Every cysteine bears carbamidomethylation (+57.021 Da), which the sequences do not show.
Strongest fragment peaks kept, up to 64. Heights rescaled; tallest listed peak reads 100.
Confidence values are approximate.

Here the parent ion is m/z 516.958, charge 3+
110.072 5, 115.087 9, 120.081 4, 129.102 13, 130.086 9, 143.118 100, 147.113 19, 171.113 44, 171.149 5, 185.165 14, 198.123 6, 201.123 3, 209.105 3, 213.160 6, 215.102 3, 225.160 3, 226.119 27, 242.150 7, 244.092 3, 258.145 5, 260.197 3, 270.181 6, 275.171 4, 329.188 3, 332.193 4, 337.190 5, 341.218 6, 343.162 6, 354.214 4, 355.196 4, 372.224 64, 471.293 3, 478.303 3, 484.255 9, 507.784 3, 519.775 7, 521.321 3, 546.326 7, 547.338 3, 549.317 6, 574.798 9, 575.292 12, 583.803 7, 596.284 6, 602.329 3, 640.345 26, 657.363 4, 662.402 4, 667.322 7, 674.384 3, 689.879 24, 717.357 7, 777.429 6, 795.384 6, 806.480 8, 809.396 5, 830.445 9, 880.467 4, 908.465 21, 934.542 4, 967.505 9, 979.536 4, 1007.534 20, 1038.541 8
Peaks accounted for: imm. H 110.072 | y1-H2O 129.102 | y1-NH3 130.086 | a2 143.118 | y1 147.113 | b2 171.113 | int VL-CO 185.165 | int PQ-CO 198.123 | int AH 209.105 | int VL 213.160 | int PQ 226.119 | int LQ 242.150 | y2-NH3 258.145 | b3 270.181 | y2 275.171 | int VLQ 341.218 | y3-H2O 354.214 | y3-NH3 355.196 | y3 372.224 | y4 471.293 | y8^2 484.255 | y9^2 519.775 | y10-H2O^2 574.798 | y10-NH3^2 575.292 | y10^2 583.803 | y5 602.329 | y11^2 640.345 | y12^2 689.879 | y6 717.357 | y7 830.445 | y8 967.505 | y9 1038.541
Plausible peptides:
* AVVLQAHLDMVPQK (very strong, 99%)
Calculated mass: 1547.8494 Da | Cleavages seen: 12 of 13 | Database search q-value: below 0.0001 | Order not shown by the fragments: A1-V2
Probable co-eluting peptide: VDQLTSDIQTLNAK, 3+, precursor 515.94. Ions: b2 215.102 | y3 332.193 | b3 343.162 | y5 546.326 | y6 674.384

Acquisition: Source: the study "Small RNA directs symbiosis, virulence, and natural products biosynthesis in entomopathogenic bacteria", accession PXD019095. The specimen is from Photorhabdus laumondii. The sample was digested using trypsin. For these measurements the instrument was Q Exactive.